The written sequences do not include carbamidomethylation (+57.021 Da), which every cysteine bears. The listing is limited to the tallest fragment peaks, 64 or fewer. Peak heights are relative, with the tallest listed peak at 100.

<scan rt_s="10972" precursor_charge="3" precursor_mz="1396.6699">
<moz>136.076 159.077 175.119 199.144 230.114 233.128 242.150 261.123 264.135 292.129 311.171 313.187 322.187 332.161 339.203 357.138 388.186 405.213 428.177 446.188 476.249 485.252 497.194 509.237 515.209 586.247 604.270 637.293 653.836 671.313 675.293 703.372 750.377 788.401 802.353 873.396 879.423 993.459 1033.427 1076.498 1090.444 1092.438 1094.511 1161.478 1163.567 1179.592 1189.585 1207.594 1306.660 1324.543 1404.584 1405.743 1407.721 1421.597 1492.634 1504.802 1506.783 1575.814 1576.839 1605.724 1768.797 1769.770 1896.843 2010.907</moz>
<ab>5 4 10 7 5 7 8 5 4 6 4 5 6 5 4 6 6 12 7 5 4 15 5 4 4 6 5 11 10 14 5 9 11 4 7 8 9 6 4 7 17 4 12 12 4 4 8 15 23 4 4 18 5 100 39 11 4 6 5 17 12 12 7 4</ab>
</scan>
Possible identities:
* LEEHGALENTIVVVASASESAALQYLAPYAGCAMGEYFR (very high, 99%)
PTMs: only the fixed ones
Molecular formula: C185H283N47O60S2
Explained intensity: 83%
Cleavages seen: 26 of 38
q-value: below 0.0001
Protein match: ATP synthase subunit alpha (atpA, B4F0E5)
Protein positions: 212-250
Species: Proteus mirabilis
Order not shown by the fragments: L1-H4, G5-A6, A15-S20, A21-L23, G35-E36
Explained peaks: 136.08 is Y immonium | 159.08 is int(AS) | 175.12 is y1 | 199.14 is int(VV) | 230.11 is int(ASA) | 233.13 is int(PY-CO) | 242.15 is int(LQ) | 261.12 is int(PY) | 264.14 is int(QY-CO) | 292.13 is int(QY) | 313.19 is int(ALQ) | 322.19 is y2 | 332.16 is int(APY) | 405.21 is int(LQY) | 476.25 is int(ALQY) | 485.25 is y3 | 509.24 is b4 | 637.29 is b6 | 653.84 is b12++ | 671.31 is y5 | 703.37 is b13++ | 750.38 is b7 | 802.35 is y6 | 873.40 is y7 | 879.42 is b8 | 993.46 is b9 | 1033.43 is y8 | 1076.50 is y19++ | 1090.44 is y9 | 1094.51 is b10 | 1161.48 is y10 | 1179.59 is a11 | 1189.59 is b11-H2O | 1207.59 is b11 | 1306.66 is b12 | 1324.54 is y11 | 1404.58 is y12-NH3 | 1405.74 is b13 | 1421.60 is y12 | 1492.63 is y13 | 1504.80 is b14 | 1605.72 is y14 | 1768.80 is y15 | 1896.84 is y16

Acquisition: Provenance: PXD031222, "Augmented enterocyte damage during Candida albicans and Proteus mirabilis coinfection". Species in the dataset: Candida albicans and Proteus mirabilis HI4320. Conditions of this sample: strain: HI4320; medium: KBM cell culture medium; treatment: none (unconditioned medium); time: 5 h. Digestion protease: trypsin. Acquisition was done on Q Exactive HF.